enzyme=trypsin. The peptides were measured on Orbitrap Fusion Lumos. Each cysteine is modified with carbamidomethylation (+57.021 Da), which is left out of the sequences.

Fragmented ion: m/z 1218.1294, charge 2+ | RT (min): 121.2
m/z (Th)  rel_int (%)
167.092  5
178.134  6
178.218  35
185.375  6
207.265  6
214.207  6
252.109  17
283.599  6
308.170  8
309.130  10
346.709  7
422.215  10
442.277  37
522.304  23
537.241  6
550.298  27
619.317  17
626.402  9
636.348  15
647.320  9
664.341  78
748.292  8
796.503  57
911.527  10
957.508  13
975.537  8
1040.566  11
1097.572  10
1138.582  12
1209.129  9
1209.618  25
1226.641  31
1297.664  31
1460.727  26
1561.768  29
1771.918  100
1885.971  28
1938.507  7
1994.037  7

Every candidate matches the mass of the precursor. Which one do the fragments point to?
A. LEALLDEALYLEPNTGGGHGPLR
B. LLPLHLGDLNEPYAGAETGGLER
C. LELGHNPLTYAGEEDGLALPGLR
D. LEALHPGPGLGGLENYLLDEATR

C
The matched b and y ions number 2 for A, 0 for B, 16 for C and 1 for D.

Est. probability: 99%
Fragment assignments: 252.109 -> int(HN); 308.170 -> int(LGH); 309.130 -> int(GHN); 422.215 -> int(LGHN); 442.277 -> y4; 522.304 -> a5; 550.298 -> b5; 626.402 -> y6; 636.348 -> a6; 647.320 -> b6-NH3; 664.341 -> b6; 796.503 -> y8; 911.527 -> y9; 957.508 -> b9-H2O; 975.537 -> b9; 1040.566 -> y10; 1138.582 -> b10; 1209.129 -> precursor-H2O^2; 1209.618 -> b11; 1226.641 -> y12; 1297.664 -> y13; 1460.727 -> y14; 1561.768 -> y15; 1771.918 -> y17; 1885.971 -> y18